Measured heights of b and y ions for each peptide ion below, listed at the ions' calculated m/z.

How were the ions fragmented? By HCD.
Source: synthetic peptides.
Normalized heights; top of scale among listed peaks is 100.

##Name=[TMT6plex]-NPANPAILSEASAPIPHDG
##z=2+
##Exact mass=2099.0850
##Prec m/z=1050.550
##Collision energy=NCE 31
#ProductMz;I(rel);label
328.125;17.0;y3
344.213;24.0;b1
425.178;100.0;y4
441.266;4.0;b2
512.303;9.0;b3
538.262;4.0;y5
626.346;31.0;b4
635.315;17.0;y6
706.352;5.0;y7
723.399;2.0;b5
793.384;3.0;y8
794.436;12.0;b6
864.421;5.0;y9
907.520;21.0;b7
955.520;5.0;b17++
1013.034;9.0;b18++
1020.604;11.0;b8
1080.496;4.0;y11
1236.679;9.0;b10
1307.716;7.0;b11
1394.748;10.0;b12
1465.785;12.0;b13
1474.754;6.0;y15
1675.922;8.0;b15
$$$$

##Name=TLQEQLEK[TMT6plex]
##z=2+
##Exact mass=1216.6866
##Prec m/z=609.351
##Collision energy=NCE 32
#ProductMz;I(rel);label
215.139;28.0;b2
343.198;18.0;b3
373.734;5.0;y4++
376.276;67.0;y1
472.240;11.0;b4
505.318;100.0;y2
600.299;50.0;b5
618.402;86.0;y3
746.461;49.0;y4
875.504;69.0;y5
1003.562;18.0;y6
$$$$

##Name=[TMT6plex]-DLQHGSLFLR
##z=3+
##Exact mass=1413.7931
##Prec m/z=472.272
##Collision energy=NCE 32
#ProductMz;I(rel);label
175.119;23.0;y1
288.203;3.0;y2
345.197;18.0;b1
362.203;14.0;b4++
390.714;10.0;b5++
415.238;20.0;y7++
434.230;10.0;b6++
435.271;9.0;y3
458.281;31.0;b2
490.772;4.0;b7++
548.355;12.0;y4
586.340;90.0;b3
635.388;32.0;y5
692.409;100.0;y6
829.468;20.0;y7
$$$$

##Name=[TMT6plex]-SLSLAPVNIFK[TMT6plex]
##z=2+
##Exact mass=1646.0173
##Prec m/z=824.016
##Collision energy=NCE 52
#ProductMz;I(rel);label
317.202;82.0;b1
376.276;19.0;y1
430.286;52.0;b2
517.318;100.0;b3
523.344;14.0;y2
630.402;28.0;b4
636.428;3.0;y3
701.440;20.0;b5
750.471;2.0;y4
798.492;1.0;b6
$$$$

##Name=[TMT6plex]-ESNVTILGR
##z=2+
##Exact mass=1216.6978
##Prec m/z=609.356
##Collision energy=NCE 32
#ProductMz;I(rel);label
175.119;49.0;y1
232.140;11.0;y2
345.224;11.0;y3
359.213;30.0;b1
446.245;13.0;b2
458.309;8.0;y4
559.356;15.0;y5
560.288;28.0;b3
658.425;11.0;y6
659.356;45.0;b4
760.404;100.0;b5
772.468;13.0;y7
859.500;68.0;y8
873.488;81.0;b6
986.572;30.0;b7
1043.593;33.0;b8
$$$$

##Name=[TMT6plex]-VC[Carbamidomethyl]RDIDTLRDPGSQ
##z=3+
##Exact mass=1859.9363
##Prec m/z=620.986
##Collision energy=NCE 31
#ProductMz;I(rel);label
380.702;20.0;b4++
388.183;40.0;y4
494.758;100.0;b6++
737.388;60.0;b10++
873.442;40.0;y8
$$$$

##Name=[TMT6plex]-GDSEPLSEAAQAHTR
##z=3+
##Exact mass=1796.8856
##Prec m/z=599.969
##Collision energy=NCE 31
#ProductMz;I(rel);label
175.119;5.0;y1
276.167;5.0;y2
342.183;6.0;y6++
377.701;8.0;y7++
402.219;2.0;b2
413.226;10.0;y3
442.223;2.0;y8++
484.263;19.0;y4
485.739;11.0;y9++
489.251;8.0;b3
590.807;11.0;y11++
612.321;20.0;y5
618.293;100.0;b4
683.358;32.0;y6
715.346;2.0;b5
754.395;28.0;y7
761.870;2.0;b13++
828.430;21.0;b6
883.438;17.0;y8
915.462;7.0;b7
970.470;47.0;y9
1044.505;7.0;b8
1083.554;2.0;y10
1115.542;5.0;b9
1186.579;2.0;b10
$$$$

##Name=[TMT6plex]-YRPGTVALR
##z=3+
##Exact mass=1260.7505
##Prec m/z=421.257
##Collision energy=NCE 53
#ProductMz;I(rel);label
175.119;100.0;y1
275.171;5.0;b2++
288.203;11.0;y2
308.692;2.0;y6++
352.208;4.0;b4++
359.240;17.0;y3
393.234;32.0;b1
402.732;7.0;b5++
452.266;3.0;b6++
458.309;10.0;y4
559.356;4.0;y5
616.378;10.0;y6
713.430;9.0;y7
804.457;2.0;b5
$$$$

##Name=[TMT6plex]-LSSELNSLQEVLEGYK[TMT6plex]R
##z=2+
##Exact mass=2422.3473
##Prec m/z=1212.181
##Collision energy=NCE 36
#ProductMz;I(rel);label
175.119;90.0;y1
343.254;99.0;b1
430.286;32.0;b2
646.361;100.0;b4
752.462;94.0;y4
759.445;77.0;b5
873.488;55.0;b6
881.504;35.0;y5
960.520;72.0;b7
994.588;36.0;y6
1073.604;47.0;b8
1093.657;58.0;y7
1125.125;20.0;b16++
1201.663;38.0;b9
1222.699;29.0;y8
1330.705;39.0;b10
1350.758;53.0;y9
1429.774;27.0;b11
1550.874;31.0;y11
1664.917;28.0;y12
$$$$

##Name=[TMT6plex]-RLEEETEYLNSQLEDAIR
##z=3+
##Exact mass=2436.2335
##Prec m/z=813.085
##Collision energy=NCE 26
#ProductMz;I(rel);label
175.119;8.0;y1
359.240;13.0;y3
474.267;9.0;y4
558.790;44.0;b7++
603.310;11.0;y5
640.322;51.0;b8++
696.864;100.0;b9++
716.394;36.0;y6
753.885;75.0;b10++
797.402;45.0;b11++
844.452;17.0;y7
861.431;11.0;b12++
917.973;14.0;b13++
931.484;25.0;y8
982.494;15.0;b14++
1040.008;33.0;b15++
1045.527;42.0;y9
1075.526;11.0;b16++
1132.068;14.0;b17++
1279.637;11.0;b8
$$$$